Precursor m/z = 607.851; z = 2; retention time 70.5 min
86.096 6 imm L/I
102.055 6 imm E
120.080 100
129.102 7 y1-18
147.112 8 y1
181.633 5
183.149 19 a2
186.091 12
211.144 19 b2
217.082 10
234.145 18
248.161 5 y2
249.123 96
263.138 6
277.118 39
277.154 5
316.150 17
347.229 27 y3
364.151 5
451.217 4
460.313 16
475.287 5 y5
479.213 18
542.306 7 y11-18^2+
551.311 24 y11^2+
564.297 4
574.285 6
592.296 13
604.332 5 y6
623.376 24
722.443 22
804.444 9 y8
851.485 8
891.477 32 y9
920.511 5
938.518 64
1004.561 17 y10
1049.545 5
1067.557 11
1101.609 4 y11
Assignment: LPLSSLEAGVTK
Assignment confidence: firm, 99%
Alternative assignments: -
Calculated mass: 1213.6918 Da; Intensity explained: 28%; Bonds covered: 9 of 11; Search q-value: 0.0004; Measured neutral mass: 1213.687 Da; Residues whose order the peaks leave open: S5-L6, A8-G9

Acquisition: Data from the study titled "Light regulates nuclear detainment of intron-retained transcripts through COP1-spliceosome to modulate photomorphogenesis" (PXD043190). The sample was taken from Arabidopsis thaliana. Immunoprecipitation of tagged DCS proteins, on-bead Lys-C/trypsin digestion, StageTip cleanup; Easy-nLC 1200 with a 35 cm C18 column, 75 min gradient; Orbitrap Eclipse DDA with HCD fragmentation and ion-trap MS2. The digest was prepared with trypsin. Precursor fragmentation: HCD.